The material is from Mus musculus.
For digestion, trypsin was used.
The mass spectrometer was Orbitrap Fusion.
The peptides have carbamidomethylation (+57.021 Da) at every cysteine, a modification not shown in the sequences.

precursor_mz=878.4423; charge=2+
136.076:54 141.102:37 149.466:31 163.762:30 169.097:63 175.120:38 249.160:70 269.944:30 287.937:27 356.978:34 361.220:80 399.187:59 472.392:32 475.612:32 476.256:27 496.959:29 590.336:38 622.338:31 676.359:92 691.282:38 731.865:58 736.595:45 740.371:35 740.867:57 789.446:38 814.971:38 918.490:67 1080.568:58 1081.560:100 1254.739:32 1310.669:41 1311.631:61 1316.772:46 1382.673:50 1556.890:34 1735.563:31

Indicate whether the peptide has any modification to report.
Yes. Modification entry: deamidation on N12.

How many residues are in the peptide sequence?
15 residues in total.

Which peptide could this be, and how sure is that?
LYPATEYEISLN(deam)SVR, probability 99%

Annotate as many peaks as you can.
136.076 is imm(Y); 141.102 is int PA-CO; 169.097 is int PA; 175.120 is y1+; 249.160 is a2+; 361.220 is y3+; 399.187 is int PATE; 476.256 is y4+; 676.359 is y6+; 731.865 is y13-NH3++; 740.371 is y13++; 740.867 is y13++ M+1; 789.446 is y7+; 918.490 is y8+; 1081.560 is y9+; 1311.631 is y11+; 1382.673 is y12+

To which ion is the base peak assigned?
m/z 1081.560 corresponds to y9+, i.e. the last 9 residues (YEISLNSVR), charge 1+.

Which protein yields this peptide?
Tenascin-R (Tnr, Q8BYI9), residues 923 to 937.